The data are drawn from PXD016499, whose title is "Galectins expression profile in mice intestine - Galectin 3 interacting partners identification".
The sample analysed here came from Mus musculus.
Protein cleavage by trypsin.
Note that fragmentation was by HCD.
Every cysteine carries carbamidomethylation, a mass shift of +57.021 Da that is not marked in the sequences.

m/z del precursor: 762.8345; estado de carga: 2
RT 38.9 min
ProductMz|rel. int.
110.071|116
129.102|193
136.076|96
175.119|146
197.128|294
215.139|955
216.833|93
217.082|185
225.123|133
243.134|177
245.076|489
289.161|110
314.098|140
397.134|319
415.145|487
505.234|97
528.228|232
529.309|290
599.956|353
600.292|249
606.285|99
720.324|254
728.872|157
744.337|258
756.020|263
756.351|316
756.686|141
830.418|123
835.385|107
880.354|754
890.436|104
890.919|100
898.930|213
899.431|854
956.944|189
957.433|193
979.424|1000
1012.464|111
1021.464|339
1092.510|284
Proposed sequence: DESTIVCNTSEGGR
Match confidence: 0.99
Elemental formula: C58H97N19O27S | Monoisotopic mass: 1523.6522 Da | Mass error: +1.5 ppm | Matched intensity: 39% | Backbone bonds with an ion: 9 of 13 | From protein: Galectin-2 (Lgals2, Q9CQW5) | Position in protein: 51-64 | Organism: Mus musculus | Precursor neutral mass: 1523.654 Da | Peptide ends: one end was not made by the enzyme
Ions assigned: 979.424 y(9) | 880.354 y(8) | 245.076 b(2) | 415.145 b(4)-H2O | 1092.510 y(10) | 720.324 y(7) | 528.228 b(5)-H2O | 217.082 a(2) | 175.119 y(1) | 314.098 b(3)-H2O | 289.161 y(3) | 606.285 y(6) | 505.234 y(5)